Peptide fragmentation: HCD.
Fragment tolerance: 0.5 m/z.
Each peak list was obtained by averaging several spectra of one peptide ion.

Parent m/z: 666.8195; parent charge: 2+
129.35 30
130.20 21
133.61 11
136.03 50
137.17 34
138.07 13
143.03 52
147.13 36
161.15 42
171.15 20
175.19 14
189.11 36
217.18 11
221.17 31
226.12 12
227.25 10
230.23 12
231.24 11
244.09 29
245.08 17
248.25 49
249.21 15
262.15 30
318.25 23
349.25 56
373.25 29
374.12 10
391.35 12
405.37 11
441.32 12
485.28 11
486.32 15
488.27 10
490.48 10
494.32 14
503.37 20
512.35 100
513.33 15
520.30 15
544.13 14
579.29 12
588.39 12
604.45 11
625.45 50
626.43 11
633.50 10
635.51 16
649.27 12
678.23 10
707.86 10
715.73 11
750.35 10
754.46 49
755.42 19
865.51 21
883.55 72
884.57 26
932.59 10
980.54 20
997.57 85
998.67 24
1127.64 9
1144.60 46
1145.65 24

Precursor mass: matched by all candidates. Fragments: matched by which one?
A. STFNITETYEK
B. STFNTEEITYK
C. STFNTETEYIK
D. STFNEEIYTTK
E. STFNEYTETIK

D, i.e. STFNEEIYTTK. Matched b and y ions per candidate: 5 for A, 6 for B, 6 for C, 12 for D and 8 for E.

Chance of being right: 99%
Fragment ions: 147.13 [y1], 248.25 [y2], 349.25 [y3], 512.35 [y4], 625.45 [y5], 754.46 [y6], 883.55 [y7], 997.57 [y8], 1144.60 [y9], 189.11 [b2], 579.29 [b5], 230.23 [y2-18], 494.32 [y4-18], 865.51 [y7-18], 980.54 [y8-17], 1127.64 [y9-17], 171.15 [b2-18], 318.25 [b3-18], 161.15 [a2], 136.03 [Y immonium], 513.33 [y4 M+1], 626.43 [y5 M+1], 755.42 [y6 M+1], 884.57 [y7 M+1], 998.67 [y8 M+1], 1145.65 [y9 M+1]